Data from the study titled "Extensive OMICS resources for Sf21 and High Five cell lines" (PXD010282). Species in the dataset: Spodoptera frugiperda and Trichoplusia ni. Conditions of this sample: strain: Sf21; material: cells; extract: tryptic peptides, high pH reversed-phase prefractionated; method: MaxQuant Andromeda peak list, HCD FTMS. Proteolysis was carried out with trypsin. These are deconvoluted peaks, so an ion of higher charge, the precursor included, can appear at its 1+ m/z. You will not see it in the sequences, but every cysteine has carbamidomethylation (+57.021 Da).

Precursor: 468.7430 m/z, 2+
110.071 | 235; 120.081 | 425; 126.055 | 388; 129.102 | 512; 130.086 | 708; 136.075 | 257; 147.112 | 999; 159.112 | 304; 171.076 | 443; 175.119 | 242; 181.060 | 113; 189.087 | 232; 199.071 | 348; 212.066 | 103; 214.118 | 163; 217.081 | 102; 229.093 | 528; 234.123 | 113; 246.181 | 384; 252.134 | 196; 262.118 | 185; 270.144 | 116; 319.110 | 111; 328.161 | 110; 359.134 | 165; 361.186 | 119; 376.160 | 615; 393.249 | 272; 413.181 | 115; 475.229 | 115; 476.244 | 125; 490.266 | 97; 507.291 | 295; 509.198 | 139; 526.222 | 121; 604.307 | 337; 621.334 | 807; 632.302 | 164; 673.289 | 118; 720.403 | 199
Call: ESVNNFVK
Reliability: 99%
Mods: none | Chemical formula: C41H65N11O14 | Theoretical neutral mass: 935.4712 Da | Matched intensity: 71% | Order not shown by the fragments: E1-S2
Ion assignments: 120.08 (imm. F), 129.10 (y1-H2O), 130.09 (y1-NH3), 147.11 (y1), 189.09 (a2), 199.07 (b2-H2O), 214.12 (VN internal), 217.08 (b2), 229.09 (NN internal), 234.12 (NF-CO internal), 246.18 (y2), 262.12 (NF internal), 328.16 (VNN internal), 361.19 (NFV internal), 376.16 (NNF internal), 393.25 (y3), 475.23 (VNNF internal), 490.27 (y4-NH3), 507.29 (y4), 526.22 (b5-H2O), 604.31 (y5-NH3), 621.33 (y5), 673.29 (b6-H2O), 720.40 (y6)